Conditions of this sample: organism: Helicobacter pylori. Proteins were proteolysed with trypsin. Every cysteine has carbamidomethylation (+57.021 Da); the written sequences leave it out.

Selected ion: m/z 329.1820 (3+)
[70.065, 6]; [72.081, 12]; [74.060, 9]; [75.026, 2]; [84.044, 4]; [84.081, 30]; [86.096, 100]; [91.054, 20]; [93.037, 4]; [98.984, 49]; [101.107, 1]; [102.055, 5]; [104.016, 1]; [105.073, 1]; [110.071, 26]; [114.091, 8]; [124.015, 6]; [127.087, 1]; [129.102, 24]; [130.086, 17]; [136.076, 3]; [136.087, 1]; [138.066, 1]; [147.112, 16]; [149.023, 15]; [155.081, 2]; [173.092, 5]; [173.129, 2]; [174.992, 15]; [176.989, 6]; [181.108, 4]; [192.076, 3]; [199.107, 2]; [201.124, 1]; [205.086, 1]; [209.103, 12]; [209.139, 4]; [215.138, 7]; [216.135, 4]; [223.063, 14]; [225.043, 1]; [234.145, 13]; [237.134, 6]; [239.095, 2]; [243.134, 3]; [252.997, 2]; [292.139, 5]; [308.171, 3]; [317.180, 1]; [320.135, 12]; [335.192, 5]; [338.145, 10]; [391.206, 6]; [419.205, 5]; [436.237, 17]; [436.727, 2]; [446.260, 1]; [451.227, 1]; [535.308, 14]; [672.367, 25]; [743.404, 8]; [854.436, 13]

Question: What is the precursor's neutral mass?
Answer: 984.524 Da, obtained as 3 × (m/z − 1.00728).

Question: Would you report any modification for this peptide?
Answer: Negative.

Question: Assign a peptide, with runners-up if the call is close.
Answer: LEAHVTTSK (99%)

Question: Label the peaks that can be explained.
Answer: 86.096 immonium L/I; 84.081 immonium K-NH3; 110.071 immonium H; 672.367 y6+; 129.102 y1-H2O+; 436.237 y4+; 130.086 y1-NH3+; 147.112 y1+; 535.308 y5+; 854.436 y8-H2O+; 234.145 y2+; 72.081 immonium V; 209.103 int. AH; 320.135 int. EAH-H2O; 338.145 int. EAH; 74.060 y1++; 743.404 y7+; 215.138 a2+; 237.134 int. HV; 102.055 immonium E; 335.192 y3+; 216.135 y2-H2O+; 181.108 int. AH-CO; 84.044 immonium E-H2O; 209.139 int. HV-CO; 243.134 b2+; 308.171 int. AHV; 173.129 int. VT-CO; 436.727 y8++; 101.107 immonium K; 451.227 b4+; 317.180 y3-H2O+; 201.124 int. VT

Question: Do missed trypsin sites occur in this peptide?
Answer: Missed cleavages: none.

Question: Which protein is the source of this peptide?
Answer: SabA N-terminal extracellular adhesion domain-containing protein (CV728_01540, A0A518YF74, Helicobacter pylori), residues 212 to 220 (shared; other genes: 25).

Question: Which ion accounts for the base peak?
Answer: Identity of m/z 86.096: immonium L/I - the immonium ion of leucine or isoleucine.